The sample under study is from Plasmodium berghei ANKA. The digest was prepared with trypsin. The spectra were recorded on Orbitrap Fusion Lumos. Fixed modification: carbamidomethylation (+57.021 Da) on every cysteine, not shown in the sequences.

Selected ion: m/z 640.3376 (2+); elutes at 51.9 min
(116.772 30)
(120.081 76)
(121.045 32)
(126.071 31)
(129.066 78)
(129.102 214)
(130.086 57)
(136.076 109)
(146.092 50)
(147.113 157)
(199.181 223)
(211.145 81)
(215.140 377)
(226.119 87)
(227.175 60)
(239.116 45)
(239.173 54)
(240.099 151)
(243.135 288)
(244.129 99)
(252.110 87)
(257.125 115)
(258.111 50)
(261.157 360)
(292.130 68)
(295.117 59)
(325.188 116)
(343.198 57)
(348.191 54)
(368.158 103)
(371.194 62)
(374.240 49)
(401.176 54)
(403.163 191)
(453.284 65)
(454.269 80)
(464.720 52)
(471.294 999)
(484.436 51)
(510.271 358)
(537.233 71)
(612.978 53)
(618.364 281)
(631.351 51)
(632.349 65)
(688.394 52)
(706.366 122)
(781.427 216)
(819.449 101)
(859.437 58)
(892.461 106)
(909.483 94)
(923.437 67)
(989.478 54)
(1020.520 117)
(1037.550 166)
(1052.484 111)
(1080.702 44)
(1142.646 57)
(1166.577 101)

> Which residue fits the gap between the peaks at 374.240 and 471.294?
The distance between the peaks is 97.054, which fits the residue mass of proline (P), 97.053.

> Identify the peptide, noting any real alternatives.
- IEQQYFPLNK | 99%

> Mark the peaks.
* 471.294 = y4
* 215.140 = a2
* 261.157 = y2
* 243.135 = b2
* 618.364 = y5
* 781.427 = y6
* 129.102 = y1-H2O
* 1037.550 = y8
* 147.113 = y1
* 240.099 = internal-EQ-H2O
* 1020.520 = y8-NH3
* 325.188 = internal-PLN
* 257.125 = internal-QQ
* 136.076 = Y immonium
* 892.461 = y7-NH3
* 1166.577 = y9
* 244.129 = y2-NH3
* 909.483 = y7
* 211.145 = internal-PL
* 454.269 = y4-NH3
* 120.081 = F immonium
* 292.130 = internal-QY
* 453.284 = y4-H2O
* 371.194 = b3
* 343.198 = a3
* 130.086 = y1-NH3
* 258.111 = internal-EQ
* 374.240 = y3